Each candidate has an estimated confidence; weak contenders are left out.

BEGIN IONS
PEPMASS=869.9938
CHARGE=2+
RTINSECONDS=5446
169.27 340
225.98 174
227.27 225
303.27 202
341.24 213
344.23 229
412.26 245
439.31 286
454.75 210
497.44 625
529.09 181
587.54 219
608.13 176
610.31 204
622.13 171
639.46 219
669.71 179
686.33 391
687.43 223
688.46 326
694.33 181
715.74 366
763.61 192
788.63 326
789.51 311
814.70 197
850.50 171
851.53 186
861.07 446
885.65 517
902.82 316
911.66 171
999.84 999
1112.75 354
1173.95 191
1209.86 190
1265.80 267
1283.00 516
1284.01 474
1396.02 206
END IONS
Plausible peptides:
  QSQIGLINAVAGGINGVK, 99%
Molecular formula: C75H131N23O24; Error: -0.4 ppm; Explained intensity: 54%; Protein: Uncharacterized protein DR_0888 (DR_0888, Q9RVY3); Location: 45-62
Interpreted peaks:
ion	m/z
y3	303.27
b3	344.23
b4-H2O	439.31
b5-NH3	497.44
y6	587.54
b6-NH3	610.31
y8	715.74
y9	814.70
p-H2O++	861.07
y10	885.65
y11	999.84
y12	1112.75
b13	1209.86
y14-NH3	1265.80
y14	1283.00
y14 iso1	1284.01
y15	1396.02

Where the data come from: Enzyme used for proteolysis: trypsin. Dissociation method: HCD. Fragment tolerance: 0.5 m/z.